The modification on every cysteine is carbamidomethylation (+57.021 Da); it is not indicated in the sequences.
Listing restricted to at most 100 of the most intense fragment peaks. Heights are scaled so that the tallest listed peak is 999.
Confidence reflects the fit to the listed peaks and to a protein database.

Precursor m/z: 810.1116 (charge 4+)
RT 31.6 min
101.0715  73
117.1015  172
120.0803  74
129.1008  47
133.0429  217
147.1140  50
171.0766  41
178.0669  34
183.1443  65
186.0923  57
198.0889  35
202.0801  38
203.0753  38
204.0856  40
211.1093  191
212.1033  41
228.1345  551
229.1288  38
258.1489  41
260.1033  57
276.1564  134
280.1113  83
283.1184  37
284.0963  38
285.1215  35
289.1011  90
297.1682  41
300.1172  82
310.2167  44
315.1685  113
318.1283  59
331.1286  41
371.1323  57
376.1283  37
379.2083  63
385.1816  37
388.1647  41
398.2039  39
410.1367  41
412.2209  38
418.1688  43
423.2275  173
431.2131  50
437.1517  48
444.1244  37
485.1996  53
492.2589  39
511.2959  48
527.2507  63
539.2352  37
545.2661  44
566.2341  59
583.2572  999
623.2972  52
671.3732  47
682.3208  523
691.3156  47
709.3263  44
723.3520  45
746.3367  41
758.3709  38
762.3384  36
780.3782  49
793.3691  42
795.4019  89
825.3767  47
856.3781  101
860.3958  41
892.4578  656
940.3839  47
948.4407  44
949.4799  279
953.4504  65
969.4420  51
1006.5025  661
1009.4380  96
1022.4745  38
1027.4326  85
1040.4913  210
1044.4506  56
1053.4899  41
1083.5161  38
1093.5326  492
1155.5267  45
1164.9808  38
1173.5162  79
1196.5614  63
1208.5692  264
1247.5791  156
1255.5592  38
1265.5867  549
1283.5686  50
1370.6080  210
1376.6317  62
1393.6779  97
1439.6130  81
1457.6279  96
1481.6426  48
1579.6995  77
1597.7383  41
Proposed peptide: VQSTELCAGHLAGGTDSCQGDSGGPLVCFEK
Certainty: high
Mods: only the fixed ones
Precursor error: +0.0 ppm
Matched intensity: 67%
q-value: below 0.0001
Protein: Plasminogen (PLG, P00747)
Precursor neutral mass: 3236.417 Da
Residues the ladder does not order: V1-Q2, T4-E5, L6-L11, A12-D16, S17-Q19
Peak identities:
  101.0715 Q immonium
  120.0803 F immonium
  129.1008 y1-H2O
  133.0429 C(cam) immonium
  147.1140 y1
  211.1093 b2-NH3
  212.1033 GGP internal
  228.1345 b2
  258.1489 y2-H2O
  276.1564 y2
  300.1172 STE-H2O internal
  315.1685 b3
  318.1283 STE internal
  376.1283 SCQ internal
  379.2083 AGHL internal
  398.2039 y6++
  423.2275 y3
  431.2131 STEL internal
  437.1517 CFE internal
  527.2507 b5-H2O
  545.2661 b5
  566.2341 y4-NH3
  583.2572 y4
  682.3208 y5
  795.4019 y6
  892.4578 y7
  949.4799 y8
  1006.5025 y9
  1093.5326 y10
  1164.9808 b24-NH3++
  1196.5614 b11
  1208.5692 y11
  1247.5791 y12-H2O
  1265.5867 y12
  1376.6317 y13-NH3
  1481.6426 b29++
  1579.6995 b16-H2O
  1597.7383 b16

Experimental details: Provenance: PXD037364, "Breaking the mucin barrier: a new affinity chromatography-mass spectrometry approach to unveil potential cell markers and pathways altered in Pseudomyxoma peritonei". The study's record names Homo sapiens and Trypanosoma cruzi cruzi. enzyme=trypsin. The mass spectrometer used for acquisition was TripleTOF 6600.